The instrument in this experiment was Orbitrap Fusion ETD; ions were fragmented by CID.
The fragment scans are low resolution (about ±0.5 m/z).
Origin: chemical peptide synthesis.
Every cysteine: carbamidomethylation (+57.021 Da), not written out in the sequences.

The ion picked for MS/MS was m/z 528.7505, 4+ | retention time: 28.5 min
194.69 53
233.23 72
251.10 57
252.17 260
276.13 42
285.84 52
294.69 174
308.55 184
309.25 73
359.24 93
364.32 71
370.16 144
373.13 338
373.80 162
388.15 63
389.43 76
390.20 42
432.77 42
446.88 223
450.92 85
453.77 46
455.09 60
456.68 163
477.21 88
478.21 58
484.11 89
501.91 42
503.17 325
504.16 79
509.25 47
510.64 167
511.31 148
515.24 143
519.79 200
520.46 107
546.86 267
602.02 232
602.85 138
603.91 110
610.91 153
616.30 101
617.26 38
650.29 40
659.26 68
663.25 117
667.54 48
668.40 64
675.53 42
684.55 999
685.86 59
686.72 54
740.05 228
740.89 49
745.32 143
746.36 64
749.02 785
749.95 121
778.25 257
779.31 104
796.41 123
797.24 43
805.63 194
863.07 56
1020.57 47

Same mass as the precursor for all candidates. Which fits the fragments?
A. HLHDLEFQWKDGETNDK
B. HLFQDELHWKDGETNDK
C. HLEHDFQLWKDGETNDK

It's A: HLHDLEFQWKDGETNDK.

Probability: 99%
Explained peaks: 194.69 is b3^2; 251.10 is b2; 252.17 is b4^2; 308.55 is b5^2; 370.16 is b3-H2O; 373.13 is b6^2; 388.15 is b3; 446.88 is b7^2; 453.77 is y8^2; 456.68 is y11^3; 477.21 is y4; 484.11 is b11^3; 503.17 is b4; 504.16 is b4 iso1; 510.64 is b8^2; 546.86 is y9^2; 610.91 is y10^2; 616.30 is b5; 617.26 is b5 iso1; 663.25 is y6; 684.55 is y11^2; 745.32 is b6; 746.36 is b6 iso1; 749.02 is y12^2; 778.25 is y7; 779.31 is y7 iso1; 796.41 is y13-H2O^2; 805.63 is y13^2; 863.07 is y14^2; 1020.57 is b8